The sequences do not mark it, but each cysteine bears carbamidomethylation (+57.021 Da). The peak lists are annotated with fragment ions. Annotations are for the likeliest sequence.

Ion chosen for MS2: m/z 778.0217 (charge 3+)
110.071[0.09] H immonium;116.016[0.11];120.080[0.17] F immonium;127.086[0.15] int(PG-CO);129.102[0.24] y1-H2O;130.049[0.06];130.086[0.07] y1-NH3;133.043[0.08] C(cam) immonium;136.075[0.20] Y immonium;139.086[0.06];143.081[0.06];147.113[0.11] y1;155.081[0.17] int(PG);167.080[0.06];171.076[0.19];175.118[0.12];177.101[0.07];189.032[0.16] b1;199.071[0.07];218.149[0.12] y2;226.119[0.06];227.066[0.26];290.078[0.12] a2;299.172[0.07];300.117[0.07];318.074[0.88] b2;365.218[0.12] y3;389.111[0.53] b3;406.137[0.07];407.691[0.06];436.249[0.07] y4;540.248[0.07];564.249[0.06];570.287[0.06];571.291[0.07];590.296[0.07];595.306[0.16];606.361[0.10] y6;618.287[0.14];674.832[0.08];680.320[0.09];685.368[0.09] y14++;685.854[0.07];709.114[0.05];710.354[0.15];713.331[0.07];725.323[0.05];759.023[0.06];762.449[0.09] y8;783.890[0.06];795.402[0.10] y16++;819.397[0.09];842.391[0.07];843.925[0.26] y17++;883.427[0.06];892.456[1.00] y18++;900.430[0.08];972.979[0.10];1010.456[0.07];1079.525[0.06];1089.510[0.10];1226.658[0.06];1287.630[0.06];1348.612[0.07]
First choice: [Formyl]-CEACPPGYSGPTHQGVGLAFAK
Certainty: 90%
Chemical formula: C101H150N28O32S2; Calculated monoisotopic mass: 2331.0412 Da; Precursor error: +0.9 ppm; Share of listed intensity explained: 58%; Cleavages seen: 13 of 21; Protein: Cartilage oligomeric matrix protein (COMP, P49747); Residues: 151-172; Organism: Homo sapiens; Observed mass: 2331.043 Da; Residues the ladder does not order: G7-Y8, S9-Q14, G15-V16, G17-L18

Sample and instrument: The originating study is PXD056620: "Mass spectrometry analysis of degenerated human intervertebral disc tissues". The sample under study is from Homo sapiens. Protease used: trypsin. Fragmentation: HCD; instrument: Q Exactive HF.